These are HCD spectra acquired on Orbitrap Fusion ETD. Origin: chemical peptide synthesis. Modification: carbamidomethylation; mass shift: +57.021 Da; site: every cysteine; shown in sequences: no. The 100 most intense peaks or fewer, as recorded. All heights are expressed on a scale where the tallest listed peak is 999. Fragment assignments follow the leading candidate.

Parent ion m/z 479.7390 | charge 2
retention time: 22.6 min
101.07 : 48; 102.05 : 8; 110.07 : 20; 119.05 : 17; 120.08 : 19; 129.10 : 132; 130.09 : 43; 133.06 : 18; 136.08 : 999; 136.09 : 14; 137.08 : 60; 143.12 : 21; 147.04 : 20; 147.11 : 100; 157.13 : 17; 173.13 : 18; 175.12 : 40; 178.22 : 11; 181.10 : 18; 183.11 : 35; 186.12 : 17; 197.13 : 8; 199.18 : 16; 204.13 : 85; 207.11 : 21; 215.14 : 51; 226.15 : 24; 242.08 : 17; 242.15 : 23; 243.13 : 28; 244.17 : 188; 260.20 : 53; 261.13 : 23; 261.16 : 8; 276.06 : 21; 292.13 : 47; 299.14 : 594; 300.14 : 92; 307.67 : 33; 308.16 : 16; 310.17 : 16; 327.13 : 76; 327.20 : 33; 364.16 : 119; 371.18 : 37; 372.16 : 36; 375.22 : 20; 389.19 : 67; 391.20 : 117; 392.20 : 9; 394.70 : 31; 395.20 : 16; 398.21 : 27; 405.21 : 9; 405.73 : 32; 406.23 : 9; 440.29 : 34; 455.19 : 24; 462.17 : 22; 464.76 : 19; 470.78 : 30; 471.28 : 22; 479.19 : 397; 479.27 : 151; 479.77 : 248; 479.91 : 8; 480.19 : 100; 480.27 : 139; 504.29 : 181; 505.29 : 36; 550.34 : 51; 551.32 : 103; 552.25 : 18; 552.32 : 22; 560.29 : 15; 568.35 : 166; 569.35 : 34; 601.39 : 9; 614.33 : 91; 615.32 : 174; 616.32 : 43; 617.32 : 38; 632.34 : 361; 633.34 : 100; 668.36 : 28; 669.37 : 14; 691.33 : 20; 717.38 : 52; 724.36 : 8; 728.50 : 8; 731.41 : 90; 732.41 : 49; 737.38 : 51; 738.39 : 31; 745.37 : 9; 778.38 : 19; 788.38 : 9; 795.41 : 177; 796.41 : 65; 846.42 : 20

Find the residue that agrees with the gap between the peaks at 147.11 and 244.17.
Between the peaks lies a gap of 97.06, matching proline (P), for which the residue mass is 97.05.

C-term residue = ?
Lysine [K].

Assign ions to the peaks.
147.11 is y_1 +K | 244.17 is y_2 +P | 391.20 is y_3 +M(ox) | 504.29 is y_4 +I | 632.34 is y_5 +Q | 795.41 is y_6 +Y | 398.21 is y_6^2 | 327.13 is b_2 +YY | 455.19 is b_3 +Q | 129.10 is y_1-H2O | 130.09 is y_1-NH3 | 226.15 is y_2-H2O | 327.20 is y_3-CH4SO | 440.29 is y_4-CH4SO | 568.35 is y_5-CH4SO | 615.32 is y_5-NH3 | 308.16 is y_5-NH3^2 | 731.41 is y_6-CH4SO | 778.38 is y_6-NH3 | 299.14 is a_2 | 242.15 is internal-QI | 261.13 is internal-IM(ox) | 292.13 is internal-YQ | 389.19 is internal-QIM(ox) | 405.21 is internal-YQI | 552.25 is internal-YQIM(ox) | 101.07 is Imm-Q | 136.08 is Imm-Y | 137.08 is Imm-Y isotope | 300.14 is a_2 isotope | 392.20 is y_3 isotope | 505.29 is y_4 isotope | 569.35 is y_5-CH4SO isotope | 616.32 is y_5-NH3 isotope | 633.34 is y_5 isotope | 732.41 is y_6-CH4SO isotope | 796.41 is y_6 isotope

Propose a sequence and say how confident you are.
{"YYQIM(ox)PK": "99%"}